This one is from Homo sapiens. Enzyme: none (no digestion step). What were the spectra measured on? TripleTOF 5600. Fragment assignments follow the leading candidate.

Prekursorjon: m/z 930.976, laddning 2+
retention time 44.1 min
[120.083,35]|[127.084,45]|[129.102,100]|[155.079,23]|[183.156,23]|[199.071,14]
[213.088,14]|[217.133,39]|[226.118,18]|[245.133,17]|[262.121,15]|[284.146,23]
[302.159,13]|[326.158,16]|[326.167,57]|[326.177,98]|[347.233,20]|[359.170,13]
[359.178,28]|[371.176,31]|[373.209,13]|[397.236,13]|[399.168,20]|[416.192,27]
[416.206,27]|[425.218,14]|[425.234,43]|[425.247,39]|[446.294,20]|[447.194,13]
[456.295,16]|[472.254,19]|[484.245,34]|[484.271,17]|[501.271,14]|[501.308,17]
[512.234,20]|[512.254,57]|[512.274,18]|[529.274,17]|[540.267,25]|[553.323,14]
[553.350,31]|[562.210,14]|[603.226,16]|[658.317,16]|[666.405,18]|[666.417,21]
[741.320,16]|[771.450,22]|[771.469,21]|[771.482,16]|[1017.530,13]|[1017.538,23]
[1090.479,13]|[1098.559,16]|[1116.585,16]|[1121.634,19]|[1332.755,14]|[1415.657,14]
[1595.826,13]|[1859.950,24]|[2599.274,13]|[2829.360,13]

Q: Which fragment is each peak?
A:
* 326.167 = int(DPI)
* 512.254 = b5-NH3
* 120.083 = imm. F
* 416.192 = b4
* 155.079 = b2
* 666.417 = int(PIDVKI)
* 771.469 = y7
* 446.294 = y4
* 399.168 = b4-NH3
* 347.233 = y3
* 472.254 = int(PFNI)
* 529.274 = b5
* 1116.585 = y10
* 658.317 = b6
* 1415.657 = b13
* 1090.479 = b10
* 1017.530 = y9
* 359.170 = int(PFN)

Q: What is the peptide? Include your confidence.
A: GPFNIESVMDPIDVKIS
Probability correct: 0.99
Also possible: none

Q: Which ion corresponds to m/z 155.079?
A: m/z 155.079 = b2; the first 2 residues (GP), charge 1+.